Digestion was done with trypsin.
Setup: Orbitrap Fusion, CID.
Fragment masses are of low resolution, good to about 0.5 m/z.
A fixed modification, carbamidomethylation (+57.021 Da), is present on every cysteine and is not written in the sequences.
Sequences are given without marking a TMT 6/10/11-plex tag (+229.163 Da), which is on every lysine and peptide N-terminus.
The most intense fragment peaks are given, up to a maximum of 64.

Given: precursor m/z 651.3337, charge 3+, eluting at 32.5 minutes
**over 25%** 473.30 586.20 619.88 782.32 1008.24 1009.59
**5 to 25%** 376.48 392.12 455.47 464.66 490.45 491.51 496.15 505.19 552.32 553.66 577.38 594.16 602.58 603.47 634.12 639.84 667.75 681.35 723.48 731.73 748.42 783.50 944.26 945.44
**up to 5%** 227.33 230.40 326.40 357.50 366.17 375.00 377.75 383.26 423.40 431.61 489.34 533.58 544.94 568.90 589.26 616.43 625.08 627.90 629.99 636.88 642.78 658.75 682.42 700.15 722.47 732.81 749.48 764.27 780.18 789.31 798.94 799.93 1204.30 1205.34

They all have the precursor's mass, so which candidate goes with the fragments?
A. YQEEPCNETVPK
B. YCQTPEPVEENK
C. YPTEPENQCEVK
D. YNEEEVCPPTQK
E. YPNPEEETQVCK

Best fit: B
Counting the matched b and y ions gives 3 for A, 13 for B, 7 for C, 6 for D and 4 for E.

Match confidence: very high
Ions assigned: {"376.48": "y1", "490.45": "y2", "491.51": "y2 isotope", "496.15": "b6-H2O++ or b6-NH3++", "553.66": "b7++", "586.20": "y8++", "602.58": "b8++ or y3-NH3", "667.75": "b9++", "681.35": "b3", "682.42": "b3 isotope", "731.73": "b10++", "748.42": "y4", "749.48": "y4 isotope", "782.32": "b4", "783.50": "b4 isotope", "1008.24": "b6"}